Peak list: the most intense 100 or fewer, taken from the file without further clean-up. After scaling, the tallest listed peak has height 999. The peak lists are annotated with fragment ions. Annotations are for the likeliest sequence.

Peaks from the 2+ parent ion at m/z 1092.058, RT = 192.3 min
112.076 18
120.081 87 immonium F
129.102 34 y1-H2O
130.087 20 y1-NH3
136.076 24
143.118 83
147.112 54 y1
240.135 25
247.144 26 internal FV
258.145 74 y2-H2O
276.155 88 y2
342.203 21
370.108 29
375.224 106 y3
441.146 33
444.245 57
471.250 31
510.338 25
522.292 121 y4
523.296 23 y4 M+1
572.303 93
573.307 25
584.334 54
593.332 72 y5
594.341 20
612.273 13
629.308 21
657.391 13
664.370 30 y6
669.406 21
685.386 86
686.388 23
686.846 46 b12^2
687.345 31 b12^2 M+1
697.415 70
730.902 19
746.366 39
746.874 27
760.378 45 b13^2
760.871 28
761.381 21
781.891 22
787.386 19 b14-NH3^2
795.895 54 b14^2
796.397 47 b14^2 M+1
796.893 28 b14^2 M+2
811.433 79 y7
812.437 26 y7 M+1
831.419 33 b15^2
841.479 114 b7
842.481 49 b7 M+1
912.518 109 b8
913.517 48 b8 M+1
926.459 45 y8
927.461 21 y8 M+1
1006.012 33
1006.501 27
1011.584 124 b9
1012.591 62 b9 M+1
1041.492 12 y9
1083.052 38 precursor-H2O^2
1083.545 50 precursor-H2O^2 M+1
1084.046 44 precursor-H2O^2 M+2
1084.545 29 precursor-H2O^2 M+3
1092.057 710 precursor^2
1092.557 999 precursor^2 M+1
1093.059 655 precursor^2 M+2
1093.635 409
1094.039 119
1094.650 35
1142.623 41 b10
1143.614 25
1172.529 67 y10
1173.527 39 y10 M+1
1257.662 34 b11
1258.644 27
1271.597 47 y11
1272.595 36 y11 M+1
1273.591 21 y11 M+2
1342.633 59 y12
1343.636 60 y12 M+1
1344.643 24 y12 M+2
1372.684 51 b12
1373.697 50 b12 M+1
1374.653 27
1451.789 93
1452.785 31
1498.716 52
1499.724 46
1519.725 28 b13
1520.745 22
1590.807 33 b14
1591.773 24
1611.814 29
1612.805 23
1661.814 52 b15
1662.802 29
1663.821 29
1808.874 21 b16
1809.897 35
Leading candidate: (ac)-ATKEQLKAVMDDFAAFVEK
Confidence: 0.70
Next best: ATKEQLK(ac)AVMDDFAAFVEK (confidence 0.25)

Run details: Sample origin: Homo sapiens. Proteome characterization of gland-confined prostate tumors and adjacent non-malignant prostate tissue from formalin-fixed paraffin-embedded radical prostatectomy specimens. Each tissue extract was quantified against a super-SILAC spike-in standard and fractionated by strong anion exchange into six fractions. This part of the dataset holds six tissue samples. Recorded for this sample: material: FFPE prostate tissue; extract: whole cell protein extract; method: super-SILAC spike-in, SAX fractionation, Q Exactive. Protease for the digest: trypsin. The method of fragmentation was HCD.